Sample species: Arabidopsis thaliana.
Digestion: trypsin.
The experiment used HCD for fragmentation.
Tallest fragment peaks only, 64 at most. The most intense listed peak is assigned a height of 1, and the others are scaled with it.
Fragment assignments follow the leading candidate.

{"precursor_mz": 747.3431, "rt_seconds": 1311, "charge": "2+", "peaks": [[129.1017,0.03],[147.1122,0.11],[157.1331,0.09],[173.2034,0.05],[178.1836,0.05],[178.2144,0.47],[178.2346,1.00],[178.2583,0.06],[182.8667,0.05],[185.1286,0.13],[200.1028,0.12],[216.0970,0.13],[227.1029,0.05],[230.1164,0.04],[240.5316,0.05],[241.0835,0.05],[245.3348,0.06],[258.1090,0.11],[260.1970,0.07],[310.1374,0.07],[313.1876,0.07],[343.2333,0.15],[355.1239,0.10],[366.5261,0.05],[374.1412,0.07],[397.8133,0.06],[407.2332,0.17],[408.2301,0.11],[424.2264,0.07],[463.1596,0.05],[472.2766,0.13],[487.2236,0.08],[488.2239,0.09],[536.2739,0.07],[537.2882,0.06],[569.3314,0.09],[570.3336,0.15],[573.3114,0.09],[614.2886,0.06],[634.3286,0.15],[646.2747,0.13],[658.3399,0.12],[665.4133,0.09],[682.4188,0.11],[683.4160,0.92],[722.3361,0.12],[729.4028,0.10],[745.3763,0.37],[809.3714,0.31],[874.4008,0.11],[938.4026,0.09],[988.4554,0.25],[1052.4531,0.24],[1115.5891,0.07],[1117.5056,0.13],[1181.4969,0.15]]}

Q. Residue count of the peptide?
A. The peptide is 13 residues long.

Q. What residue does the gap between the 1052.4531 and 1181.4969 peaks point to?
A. The separation is 129.0438, consistent with glutamate (E) at residue mass 129.0426.

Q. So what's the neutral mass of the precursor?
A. The neutral mass is 1492.672 Da, from (m/z − 1.00728) × 2.

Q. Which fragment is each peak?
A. 147.1122: y1, 260.1970: y2, 407.2332: y3, 536.2739: y4, 722.3361: y6, 809.3714: y7, 938.4026: y8, 1052.4531: y9, 1181.4969: y10, 185.1286: b2, 313.1876: b3, 129.1017: y1-H2O, 343.2333: y3-CH4SO, 472.2766: y4-CH4SO, 658.3399: y6-CH4SO, 745.3763: y7-CH4SO, 988.4554: y9-CH4SO, 1117.5056: y10-CH4SO, 646.2747: y11-H2O 2+, 157.1331: a2

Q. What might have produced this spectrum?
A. IAQENESGEEM(ox)LK - 99%

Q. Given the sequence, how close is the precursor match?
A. Expected m/z 747.3430; deviation +0.1 ppm.